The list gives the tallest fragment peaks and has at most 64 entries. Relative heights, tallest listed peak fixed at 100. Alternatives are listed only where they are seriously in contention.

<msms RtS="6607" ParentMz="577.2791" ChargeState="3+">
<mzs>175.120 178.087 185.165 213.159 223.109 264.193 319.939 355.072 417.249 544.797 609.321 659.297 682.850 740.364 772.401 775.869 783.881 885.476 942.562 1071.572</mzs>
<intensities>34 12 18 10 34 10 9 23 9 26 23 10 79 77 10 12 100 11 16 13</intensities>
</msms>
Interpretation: YSDFEWLRSELER
Probability: 99%
Modified residues: none | Theoretical neutral mass: 1728.8107 Da | Matched intensity: 78% | Cleavages seen: 7 of 12 | Source protein: Sorting nexin-3 (Snx3, O70492) | Position in protein: 71-83 | Species: Mus musculus | Precursor neutral mass: 1728.815 Da
Peak identities: y12(2+) (783.881) | y10(2+) (682.850) | y11(2+) (740.364) | a2 (223.109) | y1 (175.120) | y8(2+) (544.797) | y9(2+) (609.321) | y8-NH3 (1071.572) | y7-NH3 (885.476) | y6-NH3 (772.401) | y3 (417.249)

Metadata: The sample analysed here came from Mus musculus. Enzyme: trypsin. Recorded with HCD fragmentation (instrument: Orbitrap Exploris 480).